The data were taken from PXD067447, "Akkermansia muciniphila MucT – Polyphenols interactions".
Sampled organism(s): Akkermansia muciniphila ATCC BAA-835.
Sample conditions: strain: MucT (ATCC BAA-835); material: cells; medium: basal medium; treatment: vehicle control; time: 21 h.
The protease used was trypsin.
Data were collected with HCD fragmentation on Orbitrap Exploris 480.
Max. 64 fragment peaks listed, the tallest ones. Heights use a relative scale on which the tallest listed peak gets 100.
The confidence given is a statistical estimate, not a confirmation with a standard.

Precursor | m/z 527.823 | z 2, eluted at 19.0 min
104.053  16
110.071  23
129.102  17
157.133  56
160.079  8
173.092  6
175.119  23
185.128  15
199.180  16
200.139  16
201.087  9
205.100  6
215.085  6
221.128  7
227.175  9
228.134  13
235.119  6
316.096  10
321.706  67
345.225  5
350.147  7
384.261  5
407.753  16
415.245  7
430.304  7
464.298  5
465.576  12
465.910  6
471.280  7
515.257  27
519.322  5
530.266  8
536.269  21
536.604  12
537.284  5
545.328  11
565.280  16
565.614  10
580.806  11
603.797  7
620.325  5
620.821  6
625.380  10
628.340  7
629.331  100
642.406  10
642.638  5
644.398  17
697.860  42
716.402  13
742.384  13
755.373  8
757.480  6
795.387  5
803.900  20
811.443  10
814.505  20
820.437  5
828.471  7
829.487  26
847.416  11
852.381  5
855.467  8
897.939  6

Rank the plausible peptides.
LLADPTRLR (95%)

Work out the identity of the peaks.
y1 175.119
a2 199.180
b2 227.175
y5 2+ 321.706
y8 2+ 471.280
y5-NH3 625.380
y5 642.406
y7-NH3 811.443
y7 828.471
Apparently also in the isolation window: AELNLPQDR, charge 2, m/z 528.28; its peaks: b2 201.087, y4 515.257, y5 628.340, y6 742.384, y7 855.467